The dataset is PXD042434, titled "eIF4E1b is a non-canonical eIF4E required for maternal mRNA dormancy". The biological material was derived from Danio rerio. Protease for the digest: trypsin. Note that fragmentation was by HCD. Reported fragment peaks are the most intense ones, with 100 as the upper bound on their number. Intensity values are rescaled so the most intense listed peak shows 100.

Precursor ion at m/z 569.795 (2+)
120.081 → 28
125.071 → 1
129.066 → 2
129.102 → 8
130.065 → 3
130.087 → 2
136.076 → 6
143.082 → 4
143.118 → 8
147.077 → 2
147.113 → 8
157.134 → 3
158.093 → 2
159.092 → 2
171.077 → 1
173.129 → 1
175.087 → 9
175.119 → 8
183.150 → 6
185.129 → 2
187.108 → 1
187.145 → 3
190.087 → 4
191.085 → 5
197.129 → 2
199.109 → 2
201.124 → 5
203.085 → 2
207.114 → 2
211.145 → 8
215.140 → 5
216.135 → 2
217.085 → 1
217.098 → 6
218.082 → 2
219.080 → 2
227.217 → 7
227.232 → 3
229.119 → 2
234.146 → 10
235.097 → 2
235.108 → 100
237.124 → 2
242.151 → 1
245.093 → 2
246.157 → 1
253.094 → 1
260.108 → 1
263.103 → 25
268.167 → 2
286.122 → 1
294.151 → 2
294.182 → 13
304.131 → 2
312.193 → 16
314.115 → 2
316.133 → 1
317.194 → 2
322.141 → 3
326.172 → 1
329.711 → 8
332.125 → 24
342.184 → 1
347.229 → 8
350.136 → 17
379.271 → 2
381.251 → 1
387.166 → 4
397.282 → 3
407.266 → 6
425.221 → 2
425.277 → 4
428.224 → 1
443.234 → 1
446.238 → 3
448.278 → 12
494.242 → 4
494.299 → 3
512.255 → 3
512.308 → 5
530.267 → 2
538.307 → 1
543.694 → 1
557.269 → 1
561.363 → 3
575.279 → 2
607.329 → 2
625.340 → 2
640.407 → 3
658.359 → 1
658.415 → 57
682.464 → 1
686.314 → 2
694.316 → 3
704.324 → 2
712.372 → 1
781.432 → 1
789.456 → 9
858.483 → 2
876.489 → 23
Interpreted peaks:
147.113: y1 +K
234.146: y2 +S
347.229: y3 +I
448.278: y4 +T
561.363: y5 +L
658.415: y6 +P
329.711: y6++
789.456: y7 +M
876.489: y8 +S
263.103: b2 +DF
350.136: b3 +S
129.102: y1-H2O
130.087: y1-NH3
216.135: y2-H2O
640.407: y6-H2O
858.483: y8-H2O
245.093: b2-H2O
332.125: b3-H2O
235.108: a2
322.141: a3
173.129: internal-IS-CO
183.150: internal-PL-CO
187.145: internal-LT-CO
191.085: internal-SM-CO
197.129: internal-LT-H2O
201.124: internal-IS
211.145: internal-PL
215.140: internal-LT
219.080: internal-SM
294.182: internal-PLT-H2O
312.193: internal-PLT
316.133: internal-SMP
342.184: internal-MPL
425.277: internal-PLTI
443.234: internal-MPLT
512.308: internal-PLTIS
120.081: immonium F
Sequence: DFSMPLTISK
Confidence: confident
PTMs: none
Intensity explained: 73%
Backbone bonds with an ion: 8 of 9
From protein: PDZ and LIM domain protein 5b isoform 2 (pdlim5b, Q7ZVC1)